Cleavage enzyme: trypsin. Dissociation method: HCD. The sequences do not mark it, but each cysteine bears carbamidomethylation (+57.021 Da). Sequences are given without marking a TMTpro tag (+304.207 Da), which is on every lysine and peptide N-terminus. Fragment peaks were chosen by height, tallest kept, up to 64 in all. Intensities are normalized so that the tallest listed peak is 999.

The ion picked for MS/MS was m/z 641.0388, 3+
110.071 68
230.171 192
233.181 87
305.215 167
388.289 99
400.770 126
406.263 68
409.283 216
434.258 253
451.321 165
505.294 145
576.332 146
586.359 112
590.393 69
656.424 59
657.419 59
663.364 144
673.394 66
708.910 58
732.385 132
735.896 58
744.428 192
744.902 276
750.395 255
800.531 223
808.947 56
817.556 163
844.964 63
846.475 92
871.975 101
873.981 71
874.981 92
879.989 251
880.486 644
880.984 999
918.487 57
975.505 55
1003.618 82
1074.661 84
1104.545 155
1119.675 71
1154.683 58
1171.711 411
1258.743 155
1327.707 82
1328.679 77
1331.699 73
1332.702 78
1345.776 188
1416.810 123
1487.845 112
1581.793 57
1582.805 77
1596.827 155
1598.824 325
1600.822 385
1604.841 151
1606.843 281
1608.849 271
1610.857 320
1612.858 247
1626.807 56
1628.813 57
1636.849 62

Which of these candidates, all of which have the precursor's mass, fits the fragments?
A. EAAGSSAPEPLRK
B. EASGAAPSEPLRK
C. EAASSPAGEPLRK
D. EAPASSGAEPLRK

C. In terms of matched b and y ions, the counts are 15 for A, 12 for B, 23 for C and 14 for D.

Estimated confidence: confident
Fragment assignments:
y8+	1171.711
b5+	750.395
b1+	434.258
y4-NH3+	800.531
y4++	409.283
y12++	744.428
y10+	1345.776
whole tag	305.215
y1+	451.321
y4+	817.556
y9+	1258.743
b9+	1104.545
b3+	576.332
b2+	505.294
b4+	663.364
b5-H2O+	732.385
y4-NH3++	400.770
y11+	1416.810
y8++	586.359
y12+	1487.845
y7+	1074.661
y6+	1003.618
y2-NH3+	590.393
a1+	406.263
y10++	673.394
b12++	735.896
y8-NH3+	1154.683
y11++	708.910
b7+	918.487
b8+	975.505